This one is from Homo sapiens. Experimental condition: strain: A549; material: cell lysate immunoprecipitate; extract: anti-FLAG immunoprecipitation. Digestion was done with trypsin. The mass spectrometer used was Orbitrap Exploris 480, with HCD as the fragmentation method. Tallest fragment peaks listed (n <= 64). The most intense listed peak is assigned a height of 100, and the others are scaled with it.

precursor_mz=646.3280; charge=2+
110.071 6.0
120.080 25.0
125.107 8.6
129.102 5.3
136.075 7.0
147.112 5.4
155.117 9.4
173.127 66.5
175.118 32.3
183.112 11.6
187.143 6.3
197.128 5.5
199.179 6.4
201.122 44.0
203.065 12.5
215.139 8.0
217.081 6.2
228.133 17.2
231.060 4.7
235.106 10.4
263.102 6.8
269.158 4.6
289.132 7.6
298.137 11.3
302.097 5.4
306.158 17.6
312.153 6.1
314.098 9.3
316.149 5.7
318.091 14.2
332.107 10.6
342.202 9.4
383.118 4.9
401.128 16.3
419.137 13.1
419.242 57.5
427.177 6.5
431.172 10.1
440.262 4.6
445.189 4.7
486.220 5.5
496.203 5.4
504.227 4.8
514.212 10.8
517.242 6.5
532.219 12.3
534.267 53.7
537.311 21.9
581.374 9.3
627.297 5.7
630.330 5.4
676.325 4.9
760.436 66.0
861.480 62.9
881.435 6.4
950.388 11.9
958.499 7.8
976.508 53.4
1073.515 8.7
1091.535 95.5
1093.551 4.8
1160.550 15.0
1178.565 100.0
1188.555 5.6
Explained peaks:
175.12: y1
306.16: y2
419.24: y3
534.27: y4
760.44: y6
861.48: y7
976.51: y8
1091.54: y9
1178.57: y10
201.12: b2
316.15: b3
431.17: b4
532.22: b5
289.13: y2-NH3
517.24: y4-NH3
630.33: y5-NH3
958.50: y8-H2O
1073.52: y9-H2O
1160.55: y10-H2O
183.11: b2-H2O
298.14: b3-H2O
514.21: b5-H2O
627.30: b6-H2O
173.13: a2
504.23: a5
187.14: TL-CO internal
197.13: TL-H2O internal
203.07: SD internal
215.14: TL internal
217.08: DT internal
231.06: DD internal
314.10: DDT-H2O internal
318.09: SDD internal
332.11: DDT internal
342.20: LLD internal
419.14: SDDT internal
445.19: DDTL internal
Candidate sequences:
  LSDDTLLDIMR (prob. 99%)
Modifications: none
Formula: C54H94N14O20S
Precursor error: -5.8 ppm
Matched intensity: 79%
From protein: Hexokinase HKDC1 (HKDC1, Q2TB90)
Position in protein: 31-41
Organism: Homo sapiens
Observed mass: 1290.641 Da